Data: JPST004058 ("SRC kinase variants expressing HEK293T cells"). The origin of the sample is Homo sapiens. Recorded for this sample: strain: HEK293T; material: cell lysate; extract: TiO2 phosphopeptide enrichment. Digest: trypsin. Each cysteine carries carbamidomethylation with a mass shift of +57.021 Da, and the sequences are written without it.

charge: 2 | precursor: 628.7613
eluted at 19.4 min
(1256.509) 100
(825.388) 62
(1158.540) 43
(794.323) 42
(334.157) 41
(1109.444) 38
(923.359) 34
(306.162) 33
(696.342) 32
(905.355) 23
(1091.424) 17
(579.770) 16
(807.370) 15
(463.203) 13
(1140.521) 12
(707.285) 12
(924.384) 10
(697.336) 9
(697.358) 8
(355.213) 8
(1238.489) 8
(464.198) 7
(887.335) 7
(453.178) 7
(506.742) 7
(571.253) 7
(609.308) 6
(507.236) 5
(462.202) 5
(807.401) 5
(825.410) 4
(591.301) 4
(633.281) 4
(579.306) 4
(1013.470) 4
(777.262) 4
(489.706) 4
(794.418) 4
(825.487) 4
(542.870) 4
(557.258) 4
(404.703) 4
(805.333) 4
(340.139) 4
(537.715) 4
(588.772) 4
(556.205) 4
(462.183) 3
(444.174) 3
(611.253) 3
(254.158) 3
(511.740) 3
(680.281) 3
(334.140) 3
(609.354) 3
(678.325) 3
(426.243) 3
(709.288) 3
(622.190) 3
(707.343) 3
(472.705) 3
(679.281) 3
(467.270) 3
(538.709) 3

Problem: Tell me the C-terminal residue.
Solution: That is lysine (K).

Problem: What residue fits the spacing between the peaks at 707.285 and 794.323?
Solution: A difference of 87.038 is observed; it matches serine (S), residue mass 87.032.

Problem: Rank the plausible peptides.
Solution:
#1 FWESNS[+79.9663]AAHK 99%

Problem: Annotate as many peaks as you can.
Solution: 355.213 [y3+ +AHK], 426.243 [y4+ +A], 707.285 [y6+ +NS[+79.9663]], 794.323 [y7+ +S], 923.359 [y8+ +E], 462.183 [y8++], 1109.444 [y9+ +W], 334.157 [b2+ +FW], 463.203 [b3+ +E], 609.308 [y6-H3PO4+], 696.342 [y7-H3PO4+], 825.388 [y8-H3PO4+], 905.355 [y8-H2O+], 453.178 [y8-H2O++], 1091.424 [y9-H2O+], 306.162 [a2+], 579.770 [precursor-H3PO4++], 1256.509 [precursor+]

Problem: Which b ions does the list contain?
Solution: b2 and b3.

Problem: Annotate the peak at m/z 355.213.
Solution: It is y3+ at m/z 355.213: the last 3 residues (AHK), charge 1+.

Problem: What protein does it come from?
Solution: RRP12-like protein (RRP12, Q5JTH9), residues 113 to 122.

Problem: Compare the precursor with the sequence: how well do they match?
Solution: m/z (calc) = 628.7584; error = +4.6 ppm.